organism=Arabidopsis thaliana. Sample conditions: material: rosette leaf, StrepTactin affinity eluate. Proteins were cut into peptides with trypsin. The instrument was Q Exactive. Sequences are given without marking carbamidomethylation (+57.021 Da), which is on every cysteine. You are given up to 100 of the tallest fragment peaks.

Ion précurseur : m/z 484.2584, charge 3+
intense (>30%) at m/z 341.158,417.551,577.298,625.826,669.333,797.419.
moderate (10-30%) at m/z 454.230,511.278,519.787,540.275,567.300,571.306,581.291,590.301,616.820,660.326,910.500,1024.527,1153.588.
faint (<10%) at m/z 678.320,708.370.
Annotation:
  540.275 y5
  797.419 y7 +KE
  910.500 y8 +I
  519.787 y9^2 +Q
  1153.588 y10 +D
  577.298 y10^2
  625.826 y11^2 +P
  417.551 y11^3
  511.278 y9-17^2
  616.820 y11-18^2
  660.326 y12-18^2
  454.230 internal PDQI
Proposed peptides:
  ISPDQIKELAEHA 0.99
Modifications: none
Elemental formula: C63H103N17O22
Error: +4.8 ppm
Peptide ends: one end was not made by the enzyme
Order taken from the database: I1-S2, K7-E8, L9-A13